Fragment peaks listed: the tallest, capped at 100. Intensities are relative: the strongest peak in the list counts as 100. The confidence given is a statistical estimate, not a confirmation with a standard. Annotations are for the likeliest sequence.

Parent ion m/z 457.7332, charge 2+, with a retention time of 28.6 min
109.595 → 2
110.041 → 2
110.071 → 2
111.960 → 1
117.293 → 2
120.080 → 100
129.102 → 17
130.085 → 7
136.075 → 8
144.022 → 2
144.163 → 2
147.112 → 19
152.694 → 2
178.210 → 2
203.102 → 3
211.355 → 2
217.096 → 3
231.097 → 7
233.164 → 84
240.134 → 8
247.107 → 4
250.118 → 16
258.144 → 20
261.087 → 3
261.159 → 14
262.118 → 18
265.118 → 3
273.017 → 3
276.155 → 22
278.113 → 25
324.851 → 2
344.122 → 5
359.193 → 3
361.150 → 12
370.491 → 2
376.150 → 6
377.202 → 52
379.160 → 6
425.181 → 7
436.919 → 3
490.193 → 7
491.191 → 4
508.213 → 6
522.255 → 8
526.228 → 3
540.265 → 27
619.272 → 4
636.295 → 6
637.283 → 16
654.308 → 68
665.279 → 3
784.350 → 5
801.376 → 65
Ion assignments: 147.112 y1 +K, 276.155 y2 +E, 377.202 y3 +T, 540.265 y4 +Y, 654.308 y5 +N, 801.376 y6 +F, 261.159 b2 +LF, 129.102 y1-H2O, 130.085 y1-NH3, 258.144 y2-H2O, 359.193 y3-H2O, 522.255 y4-H2O, 636.295 y5-H2O, 637.283 y5-NH3, 784.350 y6-NH3, 233.164 a2, 203.102 internal TE-CO, 231.097 internal TE, 247.107 internal YT-H2O, 250.118 internal NY-CO, 262.118 internal FN, 265.118 internal YT, 278.113 internal NY, 361.150 internal NYT-H2O, 379.160 internal NYT, 425.181 internal FNY, 526.228 internal FNYT, 120.080 imm. F, 136.075 imm. Y
Possible peptides:
1. LFNYTEK (0.99)
Mods: none | Elemental formula: C43H63N9O13 | Precursor mass error: -2.9 ppm | Backbone bonds with an ion: 6 of 6 | Residues whose order the peaks leave open: none

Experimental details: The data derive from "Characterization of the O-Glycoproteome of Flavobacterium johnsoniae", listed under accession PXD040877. Sample source (organism): Flavobacterium johnsoniae UW101. Experimental condition: strain: UW101; extract: SDS-PAGE gel bands, trypsin digest. Proteins were proteolysed with trypsin. Tandem mass spectra were obtained on Orbitrap Fusion Lumos.